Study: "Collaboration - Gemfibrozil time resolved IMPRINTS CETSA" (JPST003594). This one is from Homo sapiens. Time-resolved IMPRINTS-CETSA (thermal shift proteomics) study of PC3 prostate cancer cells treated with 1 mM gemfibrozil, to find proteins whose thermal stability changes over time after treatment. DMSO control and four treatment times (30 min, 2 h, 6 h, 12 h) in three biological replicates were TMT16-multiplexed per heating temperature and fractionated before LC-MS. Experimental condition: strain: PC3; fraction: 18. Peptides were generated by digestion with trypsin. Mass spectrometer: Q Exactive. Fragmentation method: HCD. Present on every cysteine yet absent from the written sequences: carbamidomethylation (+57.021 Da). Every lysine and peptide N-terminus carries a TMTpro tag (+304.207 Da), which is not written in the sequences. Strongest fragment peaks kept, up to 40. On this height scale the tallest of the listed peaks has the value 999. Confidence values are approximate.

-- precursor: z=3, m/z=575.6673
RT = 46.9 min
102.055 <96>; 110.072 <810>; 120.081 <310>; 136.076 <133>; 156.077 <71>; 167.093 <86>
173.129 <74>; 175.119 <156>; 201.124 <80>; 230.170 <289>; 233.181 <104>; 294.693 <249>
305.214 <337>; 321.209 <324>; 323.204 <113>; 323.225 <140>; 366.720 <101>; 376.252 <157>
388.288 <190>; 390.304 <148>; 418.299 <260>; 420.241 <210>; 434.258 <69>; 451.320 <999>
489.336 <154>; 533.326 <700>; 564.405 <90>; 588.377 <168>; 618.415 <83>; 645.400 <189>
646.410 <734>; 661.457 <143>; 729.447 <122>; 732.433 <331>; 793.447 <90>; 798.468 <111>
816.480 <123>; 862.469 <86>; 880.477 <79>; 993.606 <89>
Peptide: IDLM(+15.99)SISGHK
Match probability: 0.99
Modified residues: oxidation on M4; Mass error: +0.7 ppm; Cleavages seen: 9 of 9; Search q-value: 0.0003; Source protein: Cysteine desulfurase (NFS1, Q9Y697); Order not fixed by the main ion series: none
Fragment annotation:
102.055 <96> (n/a); 110.072 <810> (imm H); 120.081 <310> (n/a); 136.076 <133> (n/a); 156.077 <71> (n/a); 167.093 <86> (n/a)
173.129 <74> (SI-CO internal); 175.119 <156> (n/a); 201.124 <80> (SI internal); 230.170 <289> (n/a); 233.181 <104> (n/a); 294.693 <249> (y2++)
305.214 <337> (cleaved tag); 321.209 <324> (n/a); 323.204 <113> (y3++); 323.225 <140> (n/a); 366.720 <101> (y4++); 376.252 <157> (n/a)
388.288 <190> (n/a); 390.304 <148> (a1+); 418.299 <260> (b1+); 420.241 <210> (n/a); 434.258 <69> (n/a); 451.320 <999> (y1+)
489.336 <154> (n/a); 533.326 <700> (b2+); 564.405 <90> (n/a); 588.377 <168> (y2+); 618.415 <83> (a3+); 645.400 <189> (y3+)
646.410 <734> (b3+); 661.457 <143> (n/a); 729.447 <122> (b4-CH4SO+); 732.433 <331> (y4+); 793.447 <90> (b4+); 798.468 <111> (n/a)
816.480 <123> (b5-CH4SO+); 862.469 <86> (b5-H2O+); 880.477 <79> (b5+); 993.606 <89> (n/a)